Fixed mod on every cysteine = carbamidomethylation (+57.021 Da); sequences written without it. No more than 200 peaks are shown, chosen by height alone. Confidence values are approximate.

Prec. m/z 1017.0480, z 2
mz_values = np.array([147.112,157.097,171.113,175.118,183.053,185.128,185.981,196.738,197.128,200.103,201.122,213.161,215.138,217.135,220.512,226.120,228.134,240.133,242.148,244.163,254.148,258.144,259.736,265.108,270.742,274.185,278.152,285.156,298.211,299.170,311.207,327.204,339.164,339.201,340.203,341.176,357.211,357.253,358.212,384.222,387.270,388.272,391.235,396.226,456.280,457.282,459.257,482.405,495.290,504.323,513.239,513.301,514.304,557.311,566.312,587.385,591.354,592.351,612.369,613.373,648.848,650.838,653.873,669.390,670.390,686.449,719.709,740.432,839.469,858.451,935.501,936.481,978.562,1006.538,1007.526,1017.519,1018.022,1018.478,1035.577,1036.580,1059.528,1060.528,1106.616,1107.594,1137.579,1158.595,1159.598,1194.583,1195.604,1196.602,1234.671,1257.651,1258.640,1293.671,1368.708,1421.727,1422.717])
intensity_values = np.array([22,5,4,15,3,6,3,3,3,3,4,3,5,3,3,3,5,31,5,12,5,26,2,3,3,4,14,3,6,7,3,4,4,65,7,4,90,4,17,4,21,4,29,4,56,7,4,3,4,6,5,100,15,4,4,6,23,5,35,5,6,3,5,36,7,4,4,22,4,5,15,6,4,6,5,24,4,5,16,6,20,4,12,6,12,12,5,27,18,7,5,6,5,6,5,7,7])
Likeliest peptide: (+43.01)-ITVVGVGAVGMACAISILMK - 0.99
PTMs: carbamylation on the N-terminus
Chemical formula: C88H157N23O25S3
Theoretical neutral mass: 2032.0883 Da
Precursor mass error: -3.4 ppm
Intensity explained: 63%
Bonds covered: 16 of 19
Observed mass: 2032.081 Da
What each peak is:
- y1+, 147.112
- b1+, 157.097
- int(AV), 171.113
- int(AI), 185.128
- int(TV), 201.122
- int(VGA), 228.134
- b2-H2O+, 240.133
- b2+, 258.144
- y2+, 278.152
- int(GVGA), 285.156
- int(VGAV), 327.204
- b3-H2O+, 339.201
- b3-H2O+ isotope, 340.203
- b3+, 357.211
- int(ILM), 358.212
- y3+, 391.235
- b4+, 456.280
- b4+ isotope, 457.282
- b5-H2O+, 495.290
- y4+, 504.323
- b5+, 513.301
- b5+ isotope, 514.304
- y5+, 591.354
- b6+, 612.369
- b6+ isotope, 613.373
- b7+, 669.390
- b7+ isotope, 670.390
- b8+, 740.432
- y8+, 935.501
- y9+, 1006.538
- y10+, 1137.579
- y12+, 1293.671
- y14+, 1421.727

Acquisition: Organism(s): Homo sapiens. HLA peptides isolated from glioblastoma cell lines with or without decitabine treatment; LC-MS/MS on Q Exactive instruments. Fragmented using HCD.